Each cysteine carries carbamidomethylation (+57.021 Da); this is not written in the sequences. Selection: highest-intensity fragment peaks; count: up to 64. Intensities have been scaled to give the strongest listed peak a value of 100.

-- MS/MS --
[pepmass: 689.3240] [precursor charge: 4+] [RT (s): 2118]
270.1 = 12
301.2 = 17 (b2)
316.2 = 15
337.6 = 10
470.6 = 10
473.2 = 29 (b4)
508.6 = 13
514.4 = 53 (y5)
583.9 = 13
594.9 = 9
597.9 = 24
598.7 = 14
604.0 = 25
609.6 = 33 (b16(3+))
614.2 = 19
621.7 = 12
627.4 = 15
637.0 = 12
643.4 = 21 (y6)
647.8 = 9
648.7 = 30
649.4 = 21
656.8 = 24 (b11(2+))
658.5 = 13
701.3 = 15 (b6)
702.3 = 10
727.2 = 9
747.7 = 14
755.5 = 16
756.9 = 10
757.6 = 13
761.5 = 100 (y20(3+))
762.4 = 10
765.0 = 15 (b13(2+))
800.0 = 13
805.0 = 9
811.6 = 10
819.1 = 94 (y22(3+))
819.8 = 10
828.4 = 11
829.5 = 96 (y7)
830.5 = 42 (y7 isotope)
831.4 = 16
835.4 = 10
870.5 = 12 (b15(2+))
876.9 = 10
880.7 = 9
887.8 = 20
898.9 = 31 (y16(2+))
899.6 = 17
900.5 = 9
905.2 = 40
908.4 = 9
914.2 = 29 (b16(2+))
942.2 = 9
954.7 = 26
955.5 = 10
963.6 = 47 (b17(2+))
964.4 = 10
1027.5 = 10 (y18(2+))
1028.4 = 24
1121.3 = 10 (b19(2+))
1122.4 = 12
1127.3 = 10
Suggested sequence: YHGDPMPCPKEDTPNSVWEPAKAK (0.99)
Modifications: only the fixed ones | Formula: C121H180N32O38S2 | Calculated mass: 2753.2578 Da | Share of listed intensity explained: 51% | Bonds covered: 11 of 23 | Source protein: Complement C1s subcomponent (C1S, P09871)

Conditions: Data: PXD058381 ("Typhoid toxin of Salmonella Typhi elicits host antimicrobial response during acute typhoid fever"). Organism(s): Homo sapiens. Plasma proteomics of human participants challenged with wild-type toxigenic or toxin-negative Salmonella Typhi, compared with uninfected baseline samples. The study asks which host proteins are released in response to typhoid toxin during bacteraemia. Sample conditions: material: blood plasma, immunodepleted of 14 abundant proteins. Digestion protease: trypsin. Data were collected with CID fragmentation on LTQ Orbitrap Elite. Fragments were measured at unit resolution, so match them within 0.5 m/z.